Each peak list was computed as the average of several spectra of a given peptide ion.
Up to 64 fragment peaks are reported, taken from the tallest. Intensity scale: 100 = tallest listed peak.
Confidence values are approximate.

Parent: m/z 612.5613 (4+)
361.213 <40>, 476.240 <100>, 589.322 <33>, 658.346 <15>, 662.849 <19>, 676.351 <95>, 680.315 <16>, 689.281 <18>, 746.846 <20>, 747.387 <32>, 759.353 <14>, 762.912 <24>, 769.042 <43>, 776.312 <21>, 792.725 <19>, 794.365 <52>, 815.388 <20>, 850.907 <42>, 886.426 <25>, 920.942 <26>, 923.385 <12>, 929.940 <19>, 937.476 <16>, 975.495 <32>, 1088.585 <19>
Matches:
1. AAGMDKDSFTVVHLDLASLDSVR (secure)
Chemical formula: C105H171N29O36S
Calculated mass: 2446.2162 Da
Intensity explained: 93%
Cleavages seen: 15 of 22
Residues whose order the peaks leave open: G3-K6, T10-V11, V12-H13, S21-R23
Interpreted peaks:
361.213: y3
476.240: y4
589.322: y5
658.346: y6-18
662.849: y12^2+
676.351: y6
680.315: b13^2+
689.281: b7
747.387: y7
762.912: y14^2+
769.042: y21^3+
776.312: b8
792.725: y22^3+
794.365: b15^2+
850.907: b16^2+
886.426: b17^2+
920.942: b18-18^2+
923.385: b9
929.940: b18^2+
937.476: y17^2+
975.495: y9
1088.585: y10

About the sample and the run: This sample is of Zea mays origin. Precursor fragmentation: CID.